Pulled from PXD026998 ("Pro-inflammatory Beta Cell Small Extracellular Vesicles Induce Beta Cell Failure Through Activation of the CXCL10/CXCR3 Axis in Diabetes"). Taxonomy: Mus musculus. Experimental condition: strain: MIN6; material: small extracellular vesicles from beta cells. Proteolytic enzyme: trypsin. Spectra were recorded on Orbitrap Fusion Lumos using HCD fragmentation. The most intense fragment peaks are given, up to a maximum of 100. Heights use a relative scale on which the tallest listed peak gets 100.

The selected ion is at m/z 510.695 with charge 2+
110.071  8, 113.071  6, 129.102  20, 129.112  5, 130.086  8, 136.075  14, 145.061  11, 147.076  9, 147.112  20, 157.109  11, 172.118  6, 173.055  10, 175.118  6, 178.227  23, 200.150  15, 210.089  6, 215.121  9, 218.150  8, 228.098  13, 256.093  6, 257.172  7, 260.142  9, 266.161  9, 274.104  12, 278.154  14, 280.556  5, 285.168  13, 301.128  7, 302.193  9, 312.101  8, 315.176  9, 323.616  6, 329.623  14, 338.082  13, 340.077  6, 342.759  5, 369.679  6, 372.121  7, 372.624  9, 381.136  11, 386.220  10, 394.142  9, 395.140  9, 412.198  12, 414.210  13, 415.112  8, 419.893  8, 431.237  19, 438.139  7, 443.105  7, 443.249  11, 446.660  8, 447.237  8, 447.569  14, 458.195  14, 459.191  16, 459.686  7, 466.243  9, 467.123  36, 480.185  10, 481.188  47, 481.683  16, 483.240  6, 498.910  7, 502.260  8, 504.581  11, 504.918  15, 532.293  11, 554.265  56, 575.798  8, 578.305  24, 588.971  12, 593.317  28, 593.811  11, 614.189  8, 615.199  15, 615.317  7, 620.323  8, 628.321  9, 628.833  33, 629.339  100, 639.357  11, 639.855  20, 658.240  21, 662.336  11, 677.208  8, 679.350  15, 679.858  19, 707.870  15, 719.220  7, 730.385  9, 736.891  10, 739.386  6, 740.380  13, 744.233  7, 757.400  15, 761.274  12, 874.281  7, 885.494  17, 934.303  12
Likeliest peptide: RQEFEMK + an iron(III) ion in place of three protons (+52.911 Da) (site open), probability 0.40
Ion assignments: 129.102 (y1-H2O), 129.112 (a1), 130.086 (y1-NH3), 147.112 (y1), 257.172 (a2), 260.142 (y2-H2O), 278.154 (y2), 285.168 (b2), 372.121 (b5++), 467.123 (b3), 554.265 (y4), 614.189 (b4), 874.281 (b6)